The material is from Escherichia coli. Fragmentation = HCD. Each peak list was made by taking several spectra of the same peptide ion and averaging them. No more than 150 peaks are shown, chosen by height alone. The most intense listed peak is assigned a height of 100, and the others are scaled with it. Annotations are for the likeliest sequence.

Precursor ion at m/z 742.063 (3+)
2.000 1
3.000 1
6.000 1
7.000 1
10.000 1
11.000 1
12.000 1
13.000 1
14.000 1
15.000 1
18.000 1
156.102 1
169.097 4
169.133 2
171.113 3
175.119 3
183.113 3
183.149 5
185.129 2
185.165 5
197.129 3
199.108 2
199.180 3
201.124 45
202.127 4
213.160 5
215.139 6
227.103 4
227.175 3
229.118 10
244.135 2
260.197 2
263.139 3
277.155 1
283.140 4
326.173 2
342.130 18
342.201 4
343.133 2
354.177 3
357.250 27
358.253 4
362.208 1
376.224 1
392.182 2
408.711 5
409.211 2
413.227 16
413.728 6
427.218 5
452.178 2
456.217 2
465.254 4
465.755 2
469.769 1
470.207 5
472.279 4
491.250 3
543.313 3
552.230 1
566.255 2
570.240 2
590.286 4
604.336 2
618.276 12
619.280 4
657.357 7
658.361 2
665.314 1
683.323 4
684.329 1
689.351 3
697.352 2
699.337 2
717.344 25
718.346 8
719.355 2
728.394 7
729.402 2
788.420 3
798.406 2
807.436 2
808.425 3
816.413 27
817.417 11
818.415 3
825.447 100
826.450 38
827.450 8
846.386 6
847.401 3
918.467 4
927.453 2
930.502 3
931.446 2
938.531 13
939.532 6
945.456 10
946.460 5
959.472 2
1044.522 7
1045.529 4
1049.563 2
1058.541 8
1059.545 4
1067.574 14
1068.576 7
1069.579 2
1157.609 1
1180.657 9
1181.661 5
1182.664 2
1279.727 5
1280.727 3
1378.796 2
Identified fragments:
260.197: y2 +IK
357.250: y3 +P
472.279: y4 +D
543.313: y5 +A
657.357: y6 +N
728.394: y7 +A
825.447: y8 +P
413.227: y8++
938.531: y9 +I
469.769: y9++
1067.574: y10 +E
1180.657: y11 +I
1279.727: y12 +V
1378.796: y13 +V
229.118: b2 +DL
326.173: b3 +P
570.240: b5 +ED
683.323: b6 +I
846.386: b7 +Y
945.456: b8 +V
1044.522: b9 +V
1157.609: b10 +I
807.436: y8-H2O
808.425: y8-NH3
1049.563: y10-H2O
552.230: b5-H2O
665.314: b6-H2O
927.453: b8-H2O
201.124: a2
169.097: internal-PA
185.165: internal-VI-CO
199.108: internal-PE-CO
213.160: internal-VI
227.103: internal-PE
263.139: internal-YV
277.155: internal-IY
283.140: internal-PAN
342.130: internal-PED
342.201: internal-VIE
354.177: internal-PANA
362.208: internal-YVV
376.224: internal-IYV
392.182: internal-DIY
491.250: internal-DIYV
566.255: internal-PANADP
618.276: internal-PEDIY
717.344: internal-PEDIYV
202.127: a2 isotope
343.133: internal-PED isotope
358.253: y3 isotope
413.728: y8++ isotope
619.280: internal-PEDIY isotope
658.361: y6 isotope
684.329: b6 isotope
718.346: internal-PEDIYV isotope
719.355: internal-PEDIYV 2nd isotope
729.402: y7 isotope
826.450: y8 isotope
827.450: y8 2nd isotope
847.401: b7 isotope
939.532: y9 isotope
946.460: b8 isotope
1045.529: b9 isotope
1068.576: y10 isotope
1069.579: y10 2nd isotope
1181.661: y11 isotope
1182.664: y11 2nd isotope
1280.727: y12 isotope
Best hit: DLPEDIYVVIEIPANADPIK
ID confidence: 0.99
Chemical formula: C102H162N22O33
Explained intensity: 78%
Organism: Escherichia coli
Residues whose order the peaks leave open: D1-L2, E4-D5, I19-K20